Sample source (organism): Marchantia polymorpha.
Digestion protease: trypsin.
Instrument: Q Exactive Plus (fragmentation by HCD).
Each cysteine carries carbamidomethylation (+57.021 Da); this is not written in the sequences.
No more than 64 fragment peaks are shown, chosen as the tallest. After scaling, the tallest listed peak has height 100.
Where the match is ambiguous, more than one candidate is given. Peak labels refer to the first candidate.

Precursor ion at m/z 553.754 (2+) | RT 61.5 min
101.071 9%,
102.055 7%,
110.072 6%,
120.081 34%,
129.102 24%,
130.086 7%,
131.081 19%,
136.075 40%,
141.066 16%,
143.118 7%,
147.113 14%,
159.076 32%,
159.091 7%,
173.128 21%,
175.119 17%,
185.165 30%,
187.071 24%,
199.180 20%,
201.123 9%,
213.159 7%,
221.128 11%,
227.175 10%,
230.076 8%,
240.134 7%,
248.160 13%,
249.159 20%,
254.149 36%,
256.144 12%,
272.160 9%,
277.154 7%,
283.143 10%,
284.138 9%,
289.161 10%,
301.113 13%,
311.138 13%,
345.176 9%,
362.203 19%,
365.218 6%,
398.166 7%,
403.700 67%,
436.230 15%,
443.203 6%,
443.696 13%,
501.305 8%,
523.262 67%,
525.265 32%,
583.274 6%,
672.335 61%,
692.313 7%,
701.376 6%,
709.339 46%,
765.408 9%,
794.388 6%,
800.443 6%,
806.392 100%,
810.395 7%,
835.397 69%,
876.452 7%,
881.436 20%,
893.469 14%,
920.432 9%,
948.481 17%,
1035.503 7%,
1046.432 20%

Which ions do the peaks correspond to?
- y1 +R, 175.119
- y2 +N, 289.161
- y3 +F, 436.230
- y4 +S, 523.262
- y5 +W, 709.339
- y6 +P, 806.392
- y6 2+, 403.700
- y7 +N, 920.432
- b2 +AD, 187.071
- b3 +N, 301.113
- b4 +P, 398.166
- y5-NH3, 692.313
- a2, 159.076
- imm. F, 120.081
- imm. W, 159.091

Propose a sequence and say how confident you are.
1. ADNPWSFNR (prob. 99%)

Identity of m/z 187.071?
The m/z 187.071 peak is b2, meaning the first 2 residues (AD), charge 1+.

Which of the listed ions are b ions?
b2, b3 and b4.

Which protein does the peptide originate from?
GOLD domain-containing protein (AXG93_3698s1070, A0A176VYY7), residues 56 to 64; number of other genes with the same peptide: 1.